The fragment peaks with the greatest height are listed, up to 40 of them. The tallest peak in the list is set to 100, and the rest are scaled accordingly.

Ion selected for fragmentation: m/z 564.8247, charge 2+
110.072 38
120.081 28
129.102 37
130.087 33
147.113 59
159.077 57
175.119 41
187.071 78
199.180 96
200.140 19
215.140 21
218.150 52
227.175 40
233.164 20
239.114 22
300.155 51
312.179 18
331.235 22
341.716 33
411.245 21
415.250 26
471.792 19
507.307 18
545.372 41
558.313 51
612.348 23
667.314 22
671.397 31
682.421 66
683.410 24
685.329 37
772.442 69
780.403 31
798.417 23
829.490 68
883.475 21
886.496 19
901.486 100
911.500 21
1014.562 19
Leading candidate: DALFHTILAK, probability 99%
Modifications: none | Precursor error: +0.8 ppm | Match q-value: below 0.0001 | Protein: Gasdermin C (GSDMC, Q2KJ26) | Position in protein: 322-331 | Observed mass: 1127.635 Da | Order taken from the database: none
Peak identities:
- internal IL-28, 199.180
- b2, 187.071
- y7, 829.490
- y6, 682.421
- y1, 147.113
- a2, 159.077
- y2, 218.150
- b3, 300.155
- y5, 545.372
- internal IL, 227.175
- imm H, 110.072
- y1-18, 129.102
- b6, 685.329
- y6(2+), 341.716
- y1-17, 130.087
- b7-18, 780.403
- imm F, 120.081
- y7(2+), 415.250
- b7, 798.417
- internal HT, 239.114
- y3, 331.235
- b6-18, 667.314
- internal TI, 215.140
- b8, 911.500
- y2-18, 200.140
- y8(2+), 471.792
- y9(2+), 507.307

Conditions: Sample from Bos taurus. Sample details: strain: Holstein; material: rumen epithelium. Cleaved with trypsin. Acquisition: HCD on Q Exactive HF.